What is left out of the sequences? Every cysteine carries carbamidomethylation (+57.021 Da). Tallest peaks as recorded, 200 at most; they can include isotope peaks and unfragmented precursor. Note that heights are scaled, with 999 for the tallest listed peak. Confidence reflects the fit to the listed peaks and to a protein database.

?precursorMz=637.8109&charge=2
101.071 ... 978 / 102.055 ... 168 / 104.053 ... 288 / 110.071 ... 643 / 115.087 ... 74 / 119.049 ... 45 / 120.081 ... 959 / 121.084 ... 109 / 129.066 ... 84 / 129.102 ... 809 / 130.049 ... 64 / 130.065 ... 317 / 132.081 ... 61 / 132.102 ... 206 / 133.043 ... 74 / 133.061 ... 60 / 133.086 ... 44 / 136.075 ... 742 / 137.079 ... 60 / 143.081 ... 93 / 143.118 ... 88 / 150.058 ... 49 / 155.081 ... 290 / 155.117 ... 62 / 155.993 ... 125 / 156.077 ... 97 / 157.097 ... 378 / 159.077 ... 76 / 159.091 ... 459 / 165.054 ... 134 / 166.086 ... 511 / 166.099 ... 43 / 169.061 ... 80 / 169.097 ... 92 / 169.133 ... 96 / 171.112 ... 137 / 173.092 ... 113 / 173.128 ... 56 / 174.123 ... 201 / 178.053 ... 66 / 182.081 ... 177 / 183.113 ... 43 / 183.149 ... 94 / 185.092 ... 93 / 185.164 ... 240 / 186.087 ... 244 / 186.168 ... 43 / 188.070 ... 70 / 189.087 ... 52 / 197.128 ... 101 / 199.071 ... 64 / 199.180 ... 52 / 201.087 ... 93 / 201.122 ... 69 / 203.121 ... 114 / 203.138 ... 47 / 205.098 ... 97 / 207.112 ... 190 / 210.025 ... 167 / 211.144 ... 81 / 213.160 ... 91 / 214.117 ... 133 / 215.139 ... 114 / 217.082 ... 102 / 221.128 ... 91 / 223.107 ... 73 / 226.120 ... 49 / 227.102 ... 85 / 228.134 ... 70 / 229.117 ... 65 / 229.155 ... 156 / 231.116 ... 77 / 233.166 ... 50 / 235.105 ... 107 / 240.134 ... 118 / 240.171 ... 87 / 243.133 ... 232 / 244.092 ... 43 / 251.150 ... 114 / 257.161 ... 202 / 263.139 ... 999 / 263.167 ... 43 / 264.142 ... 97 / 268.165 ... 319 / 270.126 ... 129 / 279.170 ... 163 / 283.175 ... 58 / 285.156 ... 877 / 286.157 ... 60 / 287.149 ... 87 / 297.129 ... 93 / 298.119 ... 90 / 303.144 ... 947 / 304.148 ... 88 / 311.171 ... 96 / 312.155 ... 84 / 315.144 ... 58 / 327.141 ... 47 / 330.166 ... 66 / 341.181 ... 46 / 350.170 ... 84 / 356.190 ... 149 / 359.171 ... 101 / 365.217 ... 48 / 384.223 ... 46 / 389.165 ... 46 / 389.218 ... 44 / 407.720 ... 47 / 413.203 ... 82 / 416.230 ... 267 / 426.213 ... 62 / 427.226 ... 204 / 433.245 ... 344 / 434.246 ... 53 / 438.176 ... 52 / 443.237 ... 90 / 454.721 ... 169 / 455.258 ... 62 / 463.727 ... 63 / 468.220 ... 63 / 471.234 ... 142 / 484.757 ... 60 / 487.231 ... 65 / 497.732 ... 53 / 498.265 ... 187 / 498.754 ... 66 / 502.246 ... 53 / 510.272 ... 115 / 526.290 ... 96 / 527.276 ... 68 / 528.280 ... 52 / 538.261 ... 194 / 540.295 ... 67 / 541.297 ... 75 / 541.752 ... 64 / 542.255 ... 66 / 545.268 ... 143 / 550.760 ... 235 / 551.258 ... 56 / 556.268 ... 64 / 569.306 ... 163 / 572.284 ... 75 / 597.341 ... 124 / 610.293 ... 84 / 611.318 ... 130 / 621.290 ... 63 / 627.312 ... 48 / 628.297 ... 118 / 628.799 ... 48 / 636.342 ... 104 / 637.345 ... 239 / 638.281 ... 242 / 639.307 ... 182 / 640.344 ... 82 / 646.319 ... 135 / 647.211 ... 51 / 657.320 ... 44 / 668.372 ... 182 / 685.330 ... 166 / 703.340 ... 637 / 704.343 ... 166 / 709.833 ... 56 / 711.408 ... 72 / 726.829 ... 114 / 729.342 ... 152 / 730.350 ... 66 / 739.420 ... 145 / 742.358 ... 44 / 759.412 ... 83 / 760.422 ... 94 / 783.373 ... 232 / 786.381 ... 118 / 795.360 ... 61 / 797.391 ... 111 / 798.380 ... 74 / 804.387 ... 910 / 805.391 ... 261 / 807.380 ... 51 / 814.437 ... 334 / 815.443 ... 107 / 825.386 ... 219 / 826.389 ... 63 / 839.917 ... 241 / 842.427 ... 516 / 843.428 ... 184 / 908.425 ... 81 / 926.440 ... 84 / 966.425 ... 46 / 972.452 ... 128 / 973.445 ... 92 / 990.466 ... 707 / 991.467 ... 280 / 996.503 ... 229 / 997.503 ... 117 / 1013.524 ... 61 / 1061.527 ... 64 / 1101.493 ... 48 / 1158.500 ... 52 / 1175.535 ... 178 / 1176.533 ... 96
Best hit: VGQWTGTELHF
How sure: 99%
Calculated monoisotopic mass: 1273.6091 Da | Precursor error: -1.5 ppm | Bonds covered: 10 of 10 | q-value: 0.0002 | Source protein: ATP synthase mitochondrial F1 complex assembly factor 1 (ATPAF1, Q5TC12) | Taxon: Homo sapiens | Neutral mass: 1273.607 Da | Stretches of unproven order: none
What each peak is: 166.086 -> y1 | 303.144 -> y2 | 416.230 -> y3 | 545.268 -> y4 | 646.319 -> y5 | 703.340 -> y6 | 804.387 -> y7 | 990.466 -> y8 | 1175.535 -> y10 | 157.097 -> b2 | 285.156 -> b3 | 471.234 -> b4 | 572.284 -> b5 | 685.330 -> y6-H2O | 786.381 -> y7-H2O | 972.452 -> y8-H2O | 1101.493 -> y9-NH3 | 550.760 -> y9-H2O 2+ | 129.102 -> a2 | 257.161 -> a3 | 443.237 -> a4 | 159.077 -> int TG | 186.087 -> int GQ | 215.139 -> int EL-CO | 243.133 -> int EL | 251.150 -> int LH | 287.149 -> int QW-CO | 315.144 -> int QW | 389.165 -> int TGTE | 101.071 -> imm(Q) | 102.055 -> imm(E) | 110.071 -> imm(H) | 120.081 -> imm(F) | 159.091 -> imm(W) | 121.084 -> imm(F) 13C | 286.157 -> b3 13C | 304.148 -> y2 13C | 551.258 -> y9-H2O 2+ 13C | 704.343 -> y6 13C | 805.391 -> y7 13C | 991.467 -> y8 13C | 1176.533 -> y10 13C
Likely interfering peptide: GRQVCQLPGLF, 2+, precursor 637.84. Ions: 279.170 -> y2 | 433.245 -> y4 | 729.342 -> b6 | 842.427 -> b7 | 996.503 -> b9

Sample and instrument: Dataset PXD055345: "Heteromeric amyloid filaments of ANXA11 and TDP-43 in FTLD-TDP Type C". In terms of species, the sample is from Homo sapiens. Experimental condition: material: prefrontal cortex, sarkosyl-insoluble filament extract; clinical group: FTLD-TDP type C; extract: sarkosyl-insoluble, chymotrypsin digest; fraction: 1. The proteins had been digested by chymotrypsin. The spectra come from Q Exactive Plus, and fragmentation was by HCD.